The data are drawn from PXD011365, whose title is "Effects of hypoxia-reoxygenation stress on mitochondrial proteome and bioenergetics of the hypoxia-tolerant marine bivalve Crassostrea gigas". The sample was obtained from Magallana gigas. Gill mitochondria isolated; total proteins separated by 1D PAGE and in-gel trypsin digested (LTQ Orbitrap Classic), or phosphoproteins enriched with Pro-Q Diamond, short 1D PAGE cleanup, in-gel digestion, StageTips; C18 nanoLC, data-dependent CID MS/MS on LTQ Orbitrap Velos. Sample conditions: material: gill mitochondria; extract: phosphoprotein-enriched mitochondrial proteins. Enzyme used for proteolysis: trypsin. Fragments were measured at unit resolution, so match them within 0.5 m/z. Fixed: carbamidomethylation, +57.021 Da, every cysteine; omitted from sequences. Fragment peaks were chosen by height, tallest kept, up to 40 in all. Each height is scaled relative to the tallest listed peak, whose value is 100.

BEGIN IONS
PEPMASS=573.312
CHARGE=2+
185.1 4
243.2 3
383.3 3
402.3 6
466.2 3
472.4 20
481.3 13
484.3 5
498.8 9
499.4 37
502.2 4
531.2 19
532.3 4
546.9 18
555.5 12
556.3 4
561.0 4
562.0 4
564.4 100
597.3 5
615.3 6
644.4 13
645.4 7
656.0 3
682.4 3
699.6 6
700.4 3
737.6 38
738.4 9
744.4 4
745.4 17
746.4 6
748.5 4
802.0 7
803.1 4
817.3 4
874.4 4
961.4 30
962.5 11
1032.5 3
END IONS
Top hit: IASETIENIR (prob. 0.99)
Matched intensity: 62%
Bond coverage: 7 of 9
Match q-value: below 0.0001
Residues whose order the peaks leave open: N8-R10
Fragment annotation: {"185.1": "b(2)+", "383.3": "b(4)-H2O+", "402.3": "y(3)+", "472.4": "y(8)-H2O++", "481.3": "y(8)++", "484.3": "b(5)-H2O+", "502.2": "b(5)+", "531.2": "y(4)+", "532.3": "y(4)+ 13C", "564.4": "parent-H2O++", "597.3": "b(6)-H2O+", "615.3": "b(6)+", "644.4": "y(5)+", "645.4": "y(5)+ 13C", "744.4": "b(7)+", "745.4": "y(6)+", "746.4": "y(6)+ 13C", "874.4": "y(7)+", "961.4": "y(8)+", "962.5": "y(8)+ 13C", "1032.5": "y(9)+"}